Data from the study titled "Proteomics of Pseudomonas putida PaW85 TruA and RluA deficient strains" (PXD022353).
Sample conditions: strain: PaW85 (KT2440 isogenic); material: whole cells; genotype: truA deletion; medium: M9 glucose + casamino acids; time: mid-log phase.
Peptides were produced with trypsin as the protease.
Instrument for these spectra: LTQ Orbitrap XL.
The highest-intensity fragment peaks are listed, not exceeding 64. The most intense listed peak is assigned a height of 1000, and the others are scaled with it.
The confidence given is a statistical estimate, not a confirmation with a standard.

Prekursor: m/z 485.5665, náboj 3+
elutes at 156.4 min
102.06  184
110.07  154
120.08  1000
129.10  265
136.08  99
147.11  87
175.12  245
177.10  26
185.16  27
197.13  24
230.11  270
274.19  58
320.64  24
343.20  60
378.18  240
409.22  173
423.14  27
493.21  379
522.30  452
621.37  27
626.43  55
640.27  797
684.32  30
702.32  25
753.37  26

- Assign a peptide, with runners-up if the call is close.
  TQLTEEIFDC(cam)AK
Probability: 99%

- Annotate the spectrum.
  147.11 → y1 +K
378.18 → y3 +C(cam)A
493.21 → y4 +D
640.27 → y5 +F
320.64 → y5²⁺
753.37 → y6 +I
230.11 → b2 +TQ
343.20 → b3 +L
702.32 → b6 +TEE
129.10 → y1-H2O
684.32 → b6-H2O
423.14 → internal FDC(cam)
102.06 → immonium E
120.08 → immonium F